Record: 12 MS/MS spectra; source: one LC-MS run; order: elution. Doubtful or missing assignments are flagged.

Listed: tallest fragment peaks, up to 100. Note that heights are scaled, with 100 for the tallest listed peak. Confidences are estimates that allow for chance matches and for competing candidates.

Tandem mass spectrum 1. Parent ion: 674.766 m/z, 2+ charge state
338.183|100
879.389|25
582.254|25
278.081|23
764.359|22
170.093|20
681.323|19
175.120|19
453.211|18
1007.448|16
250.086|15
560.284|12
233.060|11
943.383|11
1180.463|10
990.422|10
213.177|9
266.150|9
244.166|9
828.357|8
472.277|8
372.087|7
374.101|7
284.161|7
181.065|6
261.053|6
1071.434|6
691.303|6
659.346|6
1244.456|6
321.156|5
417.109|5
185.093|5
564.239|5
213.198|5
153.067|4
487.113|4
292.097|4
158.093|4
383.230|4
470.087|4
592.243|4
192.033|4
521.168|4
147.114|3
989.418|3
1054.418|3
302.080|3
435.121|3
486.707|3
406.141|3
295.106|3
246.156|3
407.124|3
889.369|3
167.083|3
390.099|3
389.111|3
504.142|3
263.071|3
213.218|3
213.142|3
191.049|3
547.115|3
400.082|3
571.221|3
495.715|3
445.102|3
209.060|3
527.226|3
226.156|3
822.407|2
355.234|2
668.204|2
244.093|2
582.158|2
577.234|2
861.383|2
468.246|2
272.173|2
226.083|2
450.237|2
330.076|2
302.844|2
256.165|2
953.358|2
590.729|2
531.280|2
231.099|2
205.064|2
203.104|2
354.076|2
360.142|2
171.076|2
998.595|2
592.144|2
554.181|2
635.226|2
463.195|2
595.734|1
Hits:
1) NM[+31.9898]QDM[+15.9949]VEDYR - probable, 90%
Fragment matches:
m/z 158.093: y1-NH3
m/z 175.120: y1
m/z 244.093: internal QD
m/z 250.086: a2
m/z 261.053: b2-NH3
m/z 263.071: internal DM[+15.9949]
m/z 278.081: b2
m/z 292.097: internal M[+31.9898]Q
m/z 321.156: y2-NH3
m/z 338.183: y2
m/z 389.111: b3-NH3
m/z 406.141: b3
m/z 407.124: internal M[+31.9898]QD
m/z 453.211: y3
m/z 463.195: y7-H2O++
m/z 504.142: b4-NH3
m/z 521.168: b4
m/z 527.226: y8-H2O++
m/z 564.239: y4-H2O
m/z 582.254: y4
m/z 668.204: b5
m/z 681.323: y5
m/z 764.359: y6-CH4SO
m/z 828.357: y6
m/z 879.389: y7-CH4SO
m/z 943.383: y7
m/z 1007.448: y8-CH4SO
m/z 1054.418: y8-NH3

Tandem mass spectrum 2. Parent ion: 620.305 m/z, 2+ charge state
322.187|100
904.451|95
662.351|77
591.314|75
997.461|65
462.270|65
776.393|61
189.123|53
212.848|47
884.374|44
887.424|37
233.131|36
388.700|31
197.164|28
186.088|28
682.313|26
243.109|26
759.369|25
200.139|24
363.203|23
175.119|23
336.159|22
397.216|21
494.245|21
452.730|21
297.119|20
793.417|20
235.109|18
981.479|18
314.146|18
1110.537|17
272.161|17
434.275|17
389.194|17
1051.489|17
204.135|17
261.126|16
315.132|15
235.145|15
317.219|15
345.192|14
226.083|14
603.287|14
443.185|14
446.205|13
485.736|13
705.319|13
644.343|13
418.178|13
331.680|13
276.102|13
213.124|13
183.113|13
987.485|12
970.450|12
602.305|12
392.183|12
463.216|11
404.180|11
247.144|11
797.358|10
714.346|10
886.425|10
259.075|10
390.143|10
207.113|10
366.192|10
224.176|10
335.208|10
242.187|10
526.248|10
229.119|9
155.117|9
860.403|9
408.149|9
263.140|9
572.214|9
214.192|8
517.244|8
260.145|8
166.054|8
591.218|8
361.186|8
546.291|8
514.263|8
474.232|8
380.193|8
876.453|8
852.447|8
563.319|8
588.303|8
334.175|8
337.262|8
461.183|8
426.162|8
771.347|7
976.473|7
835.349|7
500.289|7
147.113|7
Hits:
1) KAYVEANQM[+15.9949]LG - secure, 99%
Fragment matches:
m/z 183.113: b2-NH3
m/z 189.123: y2
m/z 200.139: b2
m/z 272.161: y3-CH4SO
m/z 297.119: internal EAN-H2O
m/z 314.146: internal ANQ
m/z 315.132: internal EAN
m/z 331.680: b6++
m/z 334.175: internal AYV
m/z 335.208: a3
m/z 336.159: y3
m/z 345.192: b3-H2O
m/z 363.203: b3
m/z 388.700: b7++
m/z 390.143: internal NQM[+15.9949]
m/z 392.183: internal YVE
m/z 434.275: a4
m/z 443.185: internal EANQ
m/z 446.205: y4-H2O
m/z 452.730: b8++
m/z 461.183: internal ANQM[+15.9949]
m/z 462.270: b4
m/z 463.216: internal AYVE
m/z 514.263: y5-CH4SO
m/z 517.244: b9-H2O++
m/z 526.248: b9++
m/z 563.319: a5
m/z 588.303: parent-CH4SO++
m/z 591.314: b5
m/z 644.343: b6-H2O
m/z 662.351: b6
m/z 714.346: y7-CH4SO
m/z 759.369: b7-NH3
m/z 776.393: b7
m/z 876.453: a8
m/z 887.424: b8-NH3
m/z 904.451: b8
m/z 976.473: y9-CH4SO
m/z 987.485: b9-CH4SO
m/z 1051.489: b9

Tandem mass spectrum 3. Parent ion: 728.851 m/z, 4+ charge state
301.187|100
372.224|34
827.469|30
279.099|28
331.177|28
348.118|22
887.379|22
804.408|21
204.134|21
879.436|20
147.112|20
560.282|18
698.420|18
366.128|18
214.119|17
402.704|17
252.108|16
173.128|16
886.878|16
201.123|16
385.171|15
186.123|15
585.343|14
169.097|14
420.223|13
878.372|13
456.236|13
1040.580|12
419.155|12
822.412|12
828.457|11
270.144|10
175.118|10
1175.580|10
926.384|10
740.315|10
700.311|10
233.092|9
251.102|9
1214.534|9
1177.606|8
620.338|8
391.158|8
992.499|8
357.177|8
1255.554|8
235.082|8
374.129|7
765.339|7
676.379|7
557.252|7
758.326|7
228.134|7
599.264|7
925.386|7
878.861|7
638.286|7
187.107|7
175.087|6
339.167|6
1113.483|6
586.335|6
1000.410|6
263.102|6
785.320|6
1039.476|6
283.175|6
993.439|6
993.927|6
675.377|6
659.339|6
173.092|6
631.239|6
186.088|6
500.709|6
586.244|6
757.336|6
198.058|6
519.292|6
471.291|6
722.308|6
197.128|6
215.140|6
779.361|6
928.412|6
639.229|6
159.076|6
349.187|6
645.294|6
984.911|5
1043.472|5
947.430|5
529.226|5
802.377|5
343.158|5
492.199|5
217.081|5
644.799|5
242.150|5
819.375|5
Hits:
1) NHKEEM[+15.9949]SQLTGQNSGDVNVEINVAPGK picked at isotope +1 - probable, 85%
Fragment matches:
m/z 147.112: y1
m/z 186.123: y2-H2O
m/z 187.107: y2-NH3
m/z 204.134: y2
m/z 235.082: b2-NH3
m/z 252.108: b2
m/z 283.175: y3-H2O
m/z 301.187: y3
m/z 339.167: internal EIN-H2O
m/z 343.158: internal NVE
m/z 357.177: internal EIN
m/z 372.224: y4
m/z 374.129: internal NSGD
m/z 471.291: y5
m/z 492.199: b8-NH3++
m/z 500.709: b8++
m/z 557.252: b9++
m/z 585.343: y6
m/z 599.264: b10-NH3++
m/z 638.286: b5
m/z 698.420: y7
m/z 700.311: b12++
m/z 757.336: b13++
m/z 785.320: b6
m/z 827.469: y8
m/z 878.372: b16-NH3++
m/z 886.878: b16++
m/z 887.379: b16++ iso1
m/z 984.911: b18-NH3++
m/z 993.439: b18++
m/z 1000.410: b8
m/z 1040.580: y10
m/z 1113.483: b9
m/z 1214.534: b10

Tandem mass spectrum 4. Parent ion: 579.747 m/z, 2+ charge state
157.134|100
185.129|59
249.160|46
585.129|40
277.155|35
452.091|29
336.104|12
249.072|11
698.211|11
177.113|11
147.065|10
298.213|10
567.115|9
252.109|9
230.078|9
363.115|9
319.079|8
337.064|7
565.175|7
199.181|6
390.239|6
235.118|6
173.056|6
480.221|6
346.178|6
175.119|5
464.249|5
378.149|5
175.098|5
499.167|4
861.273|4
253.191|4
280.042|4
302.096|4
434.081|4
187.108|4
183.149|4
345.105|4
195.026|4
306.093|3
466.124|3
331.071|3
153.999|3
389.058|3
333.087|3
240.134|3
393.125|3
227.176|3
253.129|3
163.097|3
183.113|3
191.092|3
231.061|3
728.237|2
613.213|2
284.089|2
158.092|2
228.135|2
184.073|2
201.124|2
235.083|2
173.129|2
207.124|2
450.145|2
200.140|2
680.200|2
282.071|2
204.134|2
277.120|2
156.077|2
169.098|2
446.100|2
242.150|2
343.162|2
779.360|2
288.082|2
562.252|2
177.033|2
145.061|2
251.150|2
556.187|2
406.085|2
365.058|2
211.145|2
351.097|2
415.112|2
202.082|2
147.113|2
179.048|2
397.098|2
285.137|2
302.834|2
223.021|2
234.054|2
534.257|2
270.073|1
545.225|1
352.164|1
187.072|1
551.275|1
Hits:
1) ALLYLC[+119.0041]GGDD - probable, 90%
Fragment matches:
m/z 145.061: internal GD-CO
m/z 157.134: a2
m/z 173.056: internal GD
m/z 185.129: b2
m/z 199.181: internal LL-CO
m/z 227.176: internal LL
m/z 230.078: internal GGD
m/z 231.061: y2-H2O
m/z 249.072: y2
m/z 249.160: internal LY-CO
m/z 277.155: internal LY
m/z 280.042: internal C[+119.0041]G
m/z 288.082: y3-H2O
m/z 298.213: b3
m/z 306.093: y3
m/z 336.104: internal LC[+119.0041]
m/z 337.064: internal C[+119.0041]GG
m/z 345.105: y4-H2O
m/z 363.115: y4
m/z 390.239: internal LLY
m/z 393.125: internal LC[+119.0041]G
m/z 450.145: internal LC[+119.0041]GG
m/z 452.091: internal C[+119.0041]GGD
m/z 499.167: internal YLC[+119.0041]
m/z 556.187: internal YLC[+119.0041]G
m/z 567.115: y5-H2O
m/z 585.129: y5
m/z 680.200: y6-H2O
m/z 698.211: y6
m/z 861.273: y7

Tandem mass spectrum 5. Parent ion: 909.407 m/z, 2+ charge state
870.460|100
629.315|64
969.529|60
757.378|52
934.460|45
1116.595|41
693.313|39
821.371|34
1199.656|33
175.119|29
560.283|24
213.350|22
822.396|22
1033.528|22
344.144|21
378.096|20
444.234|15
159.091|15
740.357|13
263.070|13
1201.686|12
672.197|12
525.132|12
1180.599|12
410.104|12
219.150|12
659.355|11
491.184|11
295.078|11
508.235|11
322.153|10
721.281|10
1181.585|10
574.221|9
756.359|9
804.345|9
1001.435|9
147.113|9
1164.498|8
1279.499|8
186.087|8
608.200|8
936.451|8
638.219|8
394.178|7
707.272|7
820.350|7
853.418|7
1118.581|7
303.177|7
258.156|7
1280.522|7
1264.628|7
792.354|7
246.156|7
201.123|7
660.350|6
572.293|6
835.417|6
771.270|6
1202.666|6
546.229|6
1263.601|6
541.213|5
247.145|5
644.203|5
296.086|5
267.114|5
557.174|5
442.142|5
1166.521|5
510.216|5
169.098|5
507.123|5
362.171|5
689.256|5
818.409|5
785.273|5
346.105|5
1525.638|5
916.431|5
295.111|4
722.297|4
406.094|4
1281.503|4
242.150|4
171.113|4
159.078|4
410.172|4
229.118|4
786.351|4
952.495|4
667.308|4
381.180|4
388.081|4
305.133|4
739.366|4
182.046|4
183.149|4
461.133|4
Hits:
1) IDDMM[+31.9898]FVLQGQWM[+15.9949]R - favoured, 75%
2) IDDM[+31.9898]MFVLQGQWM[+15.9949]R - outside chance, 15%
The peaks do not settle the modification site.
Fragment matches under the best match:
m/z 159.091: imm(W)
m/z 175.119: y1
m/z 201.123: a2
m/z 229.118: b2
m/z 258.156: y2-CH4SO
m/z 305.133: y2-NH3
m/z 322.153: y2
m/z 344.144: b3
m/z 410.104: internal DMM[+31.9898]
m/z 410.172: internal M[+31.9898]FV
m/z 444.234: y3-CH4SO
m/z 508.235: y3
m/z 525.132: internal DDMM[+31.9898]
m/z 541.213: internal MM[+31.9898]FV
m/z 557.174: internal DMM[+31.9898]F
m/z 572.293: y4-CH4SO
m/z 629.315: y5-CH4SO
m/z 638.219: b5
m/z 693.313: y5
m/z 757.378: y6-CH4SO
m/z 785.273: b6
m/z 786.351: y12-H2O++
m/z 804.345: y6-NH3
m/z 821.371: y6
m/z 870.460: y7-CH4SO
m/z 934.460: y7
m/z 969.529: y8-CH4SO
m/z 1033.528: y8
m/z 1116.595: y9-CH4SO
m/z 1164.498: b10-H2O
m/z 1180.599: y9

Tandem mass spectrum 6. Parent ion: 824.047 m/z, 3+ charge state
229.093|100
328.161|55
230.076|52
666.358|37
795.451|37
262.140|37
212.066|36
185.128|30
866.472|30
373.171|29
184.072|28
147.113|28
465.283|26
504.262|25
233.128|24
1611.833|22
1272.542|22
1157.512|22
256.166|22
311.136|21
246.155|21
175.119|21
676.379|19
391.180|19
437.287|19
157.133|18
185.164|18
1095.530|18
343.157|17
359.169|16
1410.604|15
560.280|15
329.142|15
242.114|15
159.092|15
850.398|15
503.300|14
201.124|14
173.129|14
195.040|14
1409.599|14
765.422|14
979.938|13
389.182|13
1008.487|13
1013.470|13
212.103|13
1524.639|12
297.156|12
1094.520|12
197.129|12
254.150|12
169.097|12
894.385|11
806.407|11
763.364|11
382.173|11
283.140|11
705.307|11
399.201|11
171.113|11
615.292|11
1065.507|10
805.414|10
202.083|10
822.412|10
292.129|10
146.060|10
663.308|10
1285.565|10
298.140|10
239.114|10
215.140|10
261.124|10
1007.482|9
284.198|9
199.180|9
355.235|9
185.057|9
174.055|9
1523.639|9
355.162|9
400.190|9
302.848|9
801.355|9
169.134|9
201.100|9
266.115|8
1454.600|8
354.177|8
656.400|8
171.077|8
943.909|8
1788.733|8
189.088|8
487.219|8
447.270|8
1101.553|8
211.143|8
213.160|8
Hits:
1) NNVAIAVTYNHDGSYSMQIEDK picked at isotope +1 - uncertain, 60%
2) NNVAIAVTYN[+0.9840]HDGSYSMQIEDK - outside chance, 20%
Fragment matches under the best match:
m/z 147.113: y1
m/z 201.100: a2
m/z 212.066: b2-NH3
m/z 229.093: b2
m/z 256.166: internal AIA
m/z 262.140: y2
m/z 284.198: internal VAI
m/z 311.136: b3-NH3
m/z 328.161: b3
m/z 355.235: internal VAIA
m/z 373.171: y3-H2O
m/z 382.173: b4-NH3
m/z 391.180: y3
m/z 399.201: b4
m/z 504.262: y4
m/z 615.292: y5-NH3
m/z 705.307: y12++
m/z 763.364: y6
m/z 765.422: b8-H2O
m/z 850.398: y7
m/z 894.385: y15++
m/z 943.909: y16++
m/z 1013.470: y8
m/z 1157.512: y10
m/z 1272.542: y11
m/z 1409.599: y12
m/z 1410.604: y12 iso1
m/z 1523.639: y13
m/z 1524.639: y13 iso1

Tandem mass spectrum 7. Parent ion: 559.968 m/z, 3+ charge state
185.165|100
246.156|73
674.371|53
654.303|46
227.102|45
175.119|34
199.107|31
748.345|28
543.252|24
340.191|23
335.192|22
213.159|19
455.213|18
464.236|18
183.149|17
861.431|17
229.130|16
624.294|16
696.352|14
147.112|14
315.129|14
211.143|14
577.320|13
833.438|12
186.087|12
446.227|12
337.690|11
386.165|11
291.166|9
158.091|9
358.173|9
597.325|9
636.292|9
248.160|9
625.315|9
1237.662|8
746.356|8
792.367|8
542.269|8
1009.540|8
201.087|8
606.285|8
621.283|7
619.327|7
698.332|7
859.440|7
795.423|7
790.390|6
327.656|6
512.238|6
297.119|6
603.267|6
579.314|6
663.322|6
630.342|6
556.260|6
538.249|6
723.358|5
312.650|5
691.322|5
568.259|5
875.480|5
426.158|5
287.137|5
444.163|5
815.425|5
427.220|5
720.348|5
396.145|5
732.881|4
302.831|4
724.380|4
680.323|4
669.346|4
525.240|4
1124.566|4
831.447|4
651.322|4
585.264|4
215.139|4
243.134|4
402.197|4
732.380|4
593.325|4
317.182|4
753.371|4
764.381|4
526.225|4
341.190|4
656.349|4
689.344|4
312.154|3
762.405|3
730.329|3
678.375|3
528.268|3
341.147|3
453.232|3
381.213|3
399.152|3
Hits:
1) LVPELDTIVPLESTK with an aluminium ion in place of three protons (+23.958 Da) (unlocalised) - probable, 90%
Fragment matches:
m/z 147.112: y1
m/z 185.165: a2
m/z 213.159: b2
m/z 248.160: y2
m/z 317.182: y3-H2O
m/z 335.192: y3
m/z 337.690: y6++
m/z 427.220: internal PLES
m/z 446.227: y4-H2O
m/z 464.236: y4
m/z 528.268: internal PLEST
m/z 577.320: y5
m/z 674.371: y6
m/z 691.322: b6
m/z 764.381: a7
m/z 792.367: b7

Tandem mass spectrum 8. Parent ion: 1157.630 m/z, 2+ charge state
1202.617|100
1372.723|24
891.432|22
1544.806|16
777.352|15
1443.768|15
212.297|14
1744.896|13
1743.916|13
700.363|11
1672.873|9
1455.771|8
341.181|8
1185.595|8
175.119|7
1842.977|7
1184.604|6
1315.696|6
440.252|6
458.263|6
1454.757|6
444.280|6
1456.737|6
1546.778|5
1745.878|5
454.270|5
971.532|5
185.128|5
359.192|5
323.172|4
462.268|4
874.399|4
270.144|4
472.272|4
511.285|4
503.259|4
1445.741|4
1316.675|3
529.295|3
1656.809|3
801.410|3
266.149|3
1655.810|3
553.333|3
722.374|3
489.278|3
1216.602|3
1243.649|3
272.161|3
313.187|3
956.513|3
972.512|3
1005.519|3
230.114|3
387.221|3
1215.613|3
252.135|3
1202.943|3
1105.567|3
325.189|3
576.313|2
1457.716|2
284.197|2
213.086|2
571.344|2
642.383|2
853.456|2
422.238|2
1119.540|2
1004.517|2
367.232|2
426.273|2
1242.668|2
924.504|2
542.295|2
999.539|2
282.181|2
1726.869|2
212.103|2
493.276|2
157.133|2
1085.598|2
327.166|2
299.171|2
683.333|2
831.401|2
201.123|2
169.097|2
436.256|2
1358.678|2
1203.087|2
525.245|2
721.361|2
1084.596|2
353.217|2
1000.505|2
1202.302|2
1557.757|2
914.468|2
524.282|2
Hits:
1) IASSIVAQTAGIPTLPW[+31.9898]SGSGLR - probable, 90%
Fragment matches:
m/z 157.133: a2
m/z 175.119: y1
m/z 185.128: b2
m/z 201.123: internal SI
m/z 212.103: internal QT-H2O
m/z 230.114: internal QT
m/z 272.161: b3
m/z 284.197: internal IVA
m/z 299.171: internal VAQ
m/z 341.181: b4-H2O
m/z 359.192: b4
m/z 444.280: a5
m/z 454.270: b5-H2O
m/z 472.272: b5
m/z 489.278: y5
m/z 553.333: b6-H2O
m/z 571.344: b6
m/z 576.313: y6
m/z 642.383: b7
m/z 722.374: y14++
m/z 777.352: y7-NH3
m/z 874.399: y8-NH3
m/z 891.432: y8
m/z 924.504: b10-H2O
m/z 999.539: b11
m/z 1004.517: y9
m/z 1005.519: y9 iso1
m/z 1105.567: y10
m/z 1184.604: y11-H2O
m/z 1185.595: y11-NH3
m/z 1202.617: y11
m/z 1315.696: y12
m/z 1372.723: y13
m/z 1443.768: y14
m/z 1544.806: y15
m/z 1672.873: y16
m/z 1726.869: y17-NH3
m/z 1743.916: y17
m/z 1842.977: y18

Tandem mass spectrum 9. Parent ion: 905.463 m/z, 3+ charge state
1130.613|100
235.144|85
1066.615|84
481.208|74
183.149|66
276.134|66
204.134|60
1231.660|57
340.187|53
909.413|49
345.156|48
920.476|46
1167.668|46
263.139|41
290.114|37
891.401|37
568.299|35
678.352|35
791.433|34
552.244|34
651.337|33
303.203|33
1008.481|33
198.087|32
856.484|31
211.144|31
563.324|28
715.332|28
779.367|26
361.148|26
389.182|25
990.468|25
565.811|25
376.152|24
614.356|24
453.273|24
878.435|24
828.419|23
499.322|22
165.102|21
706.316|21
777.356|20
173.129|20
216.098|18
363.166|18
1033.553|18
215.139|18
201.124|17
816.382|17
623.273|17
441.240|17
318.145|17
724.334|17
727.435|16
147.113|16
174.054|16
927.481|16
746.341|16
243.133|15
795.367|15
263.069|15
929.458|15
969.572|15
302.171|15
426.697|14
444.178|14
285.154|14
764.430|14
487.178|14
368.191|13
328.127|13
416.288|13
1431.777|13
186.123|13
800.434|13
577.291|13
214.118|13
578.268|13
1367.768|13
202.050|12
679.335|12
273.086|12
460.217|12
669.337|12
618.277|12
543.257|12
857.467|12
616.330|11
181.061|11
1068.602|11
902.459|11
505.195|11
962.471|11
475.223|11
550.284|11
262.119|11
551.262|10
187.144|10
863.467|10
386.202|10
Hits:
1) YVW[+31.9898]AATAGGVFQSITPIEIDM[+15.9949]IVGK - probable, 90%
Fragment matches:
m/z 147.113: y1
m/z 186.123: y2-H2O
m/z 204.134: y2
m/z 214.118: internal GGV
m/z 235.144: a2
m/z 263.139: b2
m/z 285.154: internal AGGV
m/z 302.171: internal SIT
m/z 303.203: y3
m/z 340.187: internal PIE
m/z 345.156: internal FQS-H2O
m/z 361.148: internal W[+31.9898]AA
m/z 363.166: internal FQS
m/z 376.152: internal IDM[+15.9949]
m/z 389.182: internal VW[+31.9898]A
m/z 416.288: y4
m/z 453.273: internal PIEI
m/z 460.217: internal VW[+31.9898]AA
m/z 475.223: internal DM[+15.9949]IV
m/z 481.208: b3
m/z 499.322: y5-CH4SO
m/z 505.195: internal EIDM[+15.9949]
m/z 552.244: b4
m/z 563.324: y5
m/z 565.811: y10++
m/z 568.299: internal PIEID
m/z 616.330: y11++
m/z 678.352: y6
m/z 706.316: b6-H2O
m/z 715.332: internal PIEIDM[+15.9949]
m/z 724.334: b6
m/z 727.435: y7-CH4SO
m/z 777.356: b7-H2O
m/z 791.433: y7
m/z 795.367: b7
m/z 856.484: y8-CH4SO
m/z 891.401: b9-H2O
m/z 902.459: y8-H2O
m/z 909.413: b9
m/z 920.476: y8
m/z 990.468: b10-H2O
m/z 1008.481: b10
m/z 1033.553: y9
m/z 1066.615: y10-CH4SO
m/z 1130.613: y10
m/z 1167.668: y11-CH4SO
m/z 1231.660: y11
m/z 1431.777: y13

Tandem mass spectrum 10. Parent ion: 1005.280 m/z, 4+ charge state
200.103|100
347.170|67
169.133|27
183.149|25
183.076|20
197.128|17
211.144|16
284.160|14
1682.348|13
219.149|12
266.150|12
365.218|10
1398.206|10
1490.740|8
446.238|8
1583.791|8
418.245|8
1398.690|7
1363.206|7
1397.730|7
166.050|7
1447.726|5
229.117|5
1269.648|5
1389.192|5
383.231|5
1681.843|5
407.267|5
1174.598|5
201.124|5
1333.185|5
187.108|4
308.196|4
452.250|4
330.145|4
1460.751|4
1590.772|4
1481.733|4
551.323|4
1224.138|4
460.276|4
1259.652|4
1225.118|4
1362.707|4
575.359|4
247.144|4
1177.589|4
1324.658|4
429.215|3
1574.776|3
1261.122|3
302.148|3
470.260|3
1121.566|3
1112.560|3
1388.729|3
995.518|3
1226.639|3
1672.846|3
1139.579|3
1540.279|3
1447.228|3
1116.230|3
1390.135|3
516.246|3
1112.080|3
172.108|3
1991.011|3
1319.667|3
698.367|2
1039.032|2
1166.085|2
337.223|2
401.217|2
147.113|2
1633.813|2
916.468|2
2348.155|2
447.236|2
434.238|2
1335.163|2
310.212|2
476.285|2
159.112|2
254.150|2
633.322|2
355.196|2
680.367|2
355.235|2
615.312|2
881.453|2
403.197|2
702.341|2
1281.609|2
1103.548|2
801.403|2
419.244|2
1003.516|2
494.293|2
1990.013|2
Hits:
1) AQFVPLPVSVSVEFAVAATDCIAKEVVDP[+15.9949]TKCNLLAEK - outside chance, 30%
Fragment matches:
m/z 147.113: y1
m/z 159.112: internal VS-CO
m/z 169.133: internal VP-CO
m/z 172.108: a2
m/z 183.076: b2-NH3
m/z 183.149: internal PL-CO
m/z 187.108: internal VS
m/z 197.128: internal VP
m/z 200.103: b2
m/z 201.124: internal VE-CO
m/z 211.144: internal PL
m/z 219.149: internal FV-CO
m/z 229.117: internal VE
m/z 247.144: internal FV
m/z 266.150: internal PVS-H2O
m/z 284.160: internal PVS
m/z 308.196: internal PLP
m/z 310.212: internal VPL
m/z 330.145: b3-NH3
m/z 347.170: b3
m/z 407.267: internal VPLP
m/z 418.245: a4
m/z 429.215: b4-NH3
m/z 446.238: b4
m/z 460.276: y4
m/z 470.260: internal PVSVS
m/z 494.293: internal PLPVS
m/z 615.312: y11-H2O++
m/z 995.518: y18++
m/z 1103.548: y20++
m/z 1121.566: y32+++
m/z 1166.085: y22-NH3++
m/z 1174.598: y22++
m/z 1224.138: y23++
m/z 1259.652: y24++
m/z 1324.658: y25-NH3++
m/z 1333.185: y25++
m/z 1389.192: y26-NH3++
m/z 1397.730: y26++
m/z 1447.228: y27++
m/z 1447.726: y27++ iso1
m/z 1481.733: y28-H2O++
m/z 1490.740: y28++
m/z 1540.279: y29++
m/z 1574.776: y30-H2O++
m/z 1583.791: y30++
m/z 1672.846: y32-H2O++
m/z 1681.843: y32++
m/z 1682.348: y32++ iso1
m/z 1990.013: y18
m/z 1991.011: y18 iso1
m/z 2348.155: y22

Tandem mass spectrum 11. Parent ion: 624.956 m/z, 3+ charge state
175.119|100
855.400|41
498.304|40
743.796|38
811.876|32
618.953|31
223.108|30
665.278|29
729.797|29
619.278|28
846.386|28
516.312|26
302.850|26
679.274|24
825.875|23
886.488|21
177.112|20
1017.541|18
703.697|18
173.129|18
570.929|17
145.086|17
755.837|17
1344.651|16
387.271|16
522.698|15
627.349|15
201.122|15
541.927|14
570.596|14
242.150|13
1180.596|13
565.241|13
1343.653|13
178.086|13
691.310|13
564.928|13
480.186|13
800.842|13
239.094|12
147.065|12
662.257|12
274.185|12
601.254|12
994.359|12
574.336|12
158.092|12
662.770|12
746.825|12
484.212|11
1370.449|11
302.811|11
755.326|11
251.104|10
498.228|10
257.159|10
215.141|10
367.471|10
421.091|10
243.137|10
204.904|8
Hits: none found

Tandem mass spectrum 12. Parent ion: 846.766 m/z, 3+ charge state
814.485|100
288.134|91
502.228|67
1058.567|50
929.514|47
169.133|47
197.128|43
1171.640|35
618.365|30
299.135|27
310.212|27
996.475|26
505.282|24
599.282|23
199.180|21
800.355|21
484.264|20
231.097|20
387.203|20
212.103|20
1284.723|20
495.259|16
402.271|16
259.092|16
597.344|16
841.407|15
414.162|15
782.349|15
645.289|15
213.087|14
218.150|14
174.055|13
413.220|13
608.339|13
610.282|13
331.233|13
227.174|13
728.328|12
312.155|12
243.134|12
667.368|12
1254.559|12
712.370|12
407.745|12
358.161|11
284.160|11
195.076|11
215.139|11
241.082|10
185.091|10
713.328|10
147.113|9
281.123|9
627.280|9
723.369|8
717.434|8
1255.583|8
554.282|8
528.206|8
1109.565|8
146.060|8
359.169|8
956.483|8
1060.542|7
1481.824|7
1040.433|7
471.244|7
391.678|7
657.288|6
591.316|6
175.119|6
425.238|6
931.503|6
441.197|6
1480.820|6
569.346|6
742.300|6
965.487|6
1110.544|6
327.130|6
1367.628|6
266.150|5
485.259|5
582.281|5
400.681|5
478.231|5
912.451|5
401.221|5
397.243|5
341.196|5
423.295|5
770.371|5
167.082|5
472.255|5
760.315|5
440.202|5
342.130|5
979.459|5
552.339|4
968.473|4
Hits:
1) EEPW[+3.9949]VDPNSPVLLEDPVLCALAK - favoured, 75%
Fragment matches:
m/z 147.113: y1
m/z 218.150: y2
m/z 231.097: a2
m/z 241.082: b2-H2O
m/z 259.092: b2
m/z 266.150: internal SPV-H2O
m/z 281.123: internal PNS-H2O
m/z 284.160: internal SPV
m/z 299.135: internal PNS
m/z 310.212: internal PVL
m/z 312.155: internal VDP
m/z 327.130: internal DPN
m/z 331.233: y3
m/z 342.130: internal EDP
m/z 358.161: internal LED
m/z 387.203: internal PW[+3.9949]V
m/z 397.243: internal SPVL
m/z 401.221: internal LCAL
m/z 402.271: y4
m/z 407.745: y8++
m/z 413.220: internal PVLC
m/z 414.162: internal DPNS
m/z 423.295: internal PVLL
m/z 425.238: internal DPVL
m/z 441.197: internal EDPV
m/z 471.244: internal LLED
m/z 495.259: internal PNSPV
m/z 502.228: internal PW[+3.9949]VD
m/z 505.282: y5
m/z 528.206: b4-H2O
m/z 552.339: internal PVLLE
m/z 597.344: internal PVLCAL
m/z 599.282: internal PW[+3.9949]VDP
m/z 608.339: internal PNSPVL
m/z 618.365: y6
m/z 627.280: b5-H2O
m/z 645.289: b5
m/z 667.368: internal PVLLED
m/z 713.328: internal PW[+3.9949]VDPN
m/z 717.434: y7
m/z 742.300: b6-H2O
m/z 760.315: b6
m/z 814.485: y8
m/z 929.514: y9
m/z 1040.433: b9-H2O
m/z 1058.567: y10
m/z 1171.640: y11
m/z 1254.559: b11
m/z 1284.723: y12

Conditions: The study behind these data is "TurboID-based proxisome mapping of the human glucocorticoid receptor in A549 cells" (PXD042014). Organism(s): Homo sapiens. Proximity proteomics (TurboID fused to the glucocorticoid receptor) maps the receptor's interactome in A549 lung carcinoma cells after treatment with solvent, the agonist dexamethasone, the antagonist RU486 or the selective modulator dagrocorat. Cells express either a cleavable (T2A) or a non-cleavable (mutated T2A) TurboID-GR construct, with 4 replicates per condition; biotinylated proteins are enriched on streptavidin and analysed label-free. Recorded for this sample: strain: A549; material: cells; extract: streptavidin pull-down of biotinylated proteins. The protein sample was treated with trypsin for digestion. Spectra were acquired by HCD fragmentation; the instrument was Q Exactive HF.